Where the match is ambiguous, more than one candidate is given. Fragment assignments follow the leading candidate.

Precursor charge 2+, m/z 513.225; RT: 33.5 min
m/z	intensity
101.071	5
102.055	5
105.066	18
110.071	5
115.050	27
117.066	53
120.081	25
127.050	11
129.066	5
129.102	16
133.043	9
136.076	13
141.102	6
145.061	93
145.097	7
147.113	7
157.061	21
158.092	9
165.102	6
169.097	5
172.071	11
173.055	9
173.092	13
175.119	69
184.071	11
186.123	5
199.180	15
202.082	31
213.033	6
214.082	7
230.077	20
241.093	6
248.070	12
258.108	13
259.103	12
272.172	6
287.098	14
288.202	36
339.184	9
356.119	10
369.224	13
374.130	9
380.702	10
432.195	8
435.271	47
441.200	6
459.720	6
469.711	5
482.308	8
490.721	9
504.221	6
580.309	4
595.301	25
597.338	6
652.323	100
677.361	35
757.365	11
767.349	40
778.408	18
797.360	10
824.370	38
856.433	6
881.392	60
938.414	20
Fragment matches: 175.119: y1; 288.202: y2; 435.271: y3; 595.301: y4; 652.323: y5; 767.349: y6; 824.370: y7; 881.392: y8; 441.200: y8(2+); 938.414: y9; 469.711: y9(2+); 145.061: b2; 202.082: b3; 259.103: b4; 374.130: b5; 158.092: y1-NH3; 432.195: y8-H2O(2+); 127.050: b2-H2O; 184.071: b3-H2O; 241.093: b4-H2O; 356.119: b5-H2O; 117.066: a2; 504.221: precursor-H2O(2+); 115.050: int(GG); 172.071: int(GGG); 173.055: int(GD); 230.077: int(GGD); 287.098: int(GGGD); 120.081: Imm-F; 133.043: Imm-C(cam)
Best candidate: SGGGDGC(+57.02)FLR
Est. probability: 90%
PTMs: carbamidomethylation on C7
Molecular formula: C41H64N14O15S
Explained intensity: 71%
Protein: Signal peptide, CUB and EGF-like domain-containing protein 2 (SCUBE2, Q9NQ36)
Species: Homo sapiens
Order taken from the database: none

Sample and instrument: Source organism: Homo sapiens. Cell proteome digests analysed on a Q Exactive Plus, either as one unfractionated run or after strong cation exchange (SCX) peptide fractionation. Recorded for this sample: method: strong cation exchange fractionation; extract: strong cation exchange peptide fraction; fraction: SCX fraction 4. Proteins were proteolysed with trypsin. The fragments were produced by HCD.